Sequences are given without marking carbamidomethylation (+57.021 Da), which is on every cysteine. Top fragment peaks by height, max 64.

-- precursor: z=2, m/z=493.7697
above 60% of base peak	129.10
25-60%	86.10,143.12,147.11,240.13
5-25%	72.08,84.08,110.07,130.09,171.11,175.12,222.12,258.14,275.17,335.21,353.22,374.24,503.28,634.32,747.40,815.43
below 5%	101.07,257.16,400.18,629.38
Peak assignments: 147.11 is y1+ +K; 275.17 is y2+ +Q; 374.24 is y3+ +V; 503.28 is y4+ +E; 634.32 is y5+ +M; 747.40 is y6+ +L; 240.13 is b2+ +[-17.0265]-QK; 353.22 is b3+ +L; 129.10 is y1-H2O+; 130.09 is y1-NH3+; 257.16 is y2-H2O+; 258.14 is y2-NH3+; 222.12 is b2-H2O+; 335.21 is b3-H2O+; 72.08 is V immonium; 84.08 is K-NH3 immonium; 86.10 is L/I immonium; 101.07 is Q immonium
Best candidate: [-17.0265]-QKLMEVQK
Confidence: 99%
Chemical formula: C43H75N11O13S; Precursor mass error: -1.8 ppm; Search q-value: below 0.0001; Protein: Biotin synthase (bioB, Q88QX2); Measured neutral mass: 985.525 Da

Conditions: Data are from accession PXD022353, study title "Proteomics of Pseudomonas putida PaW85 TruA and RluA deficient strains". Organism: Pseudomonas putida KT2440. Conditions of this sample: strain: PaW85 (KT2440 isogenic); material: whole cells; genotype: rluA deletion; medium: M9 glucose + casamino acids; time: mid-log phase. Peptides were generated by digestion with trypsin. The measurements were made on LTQ Orbitrap XL.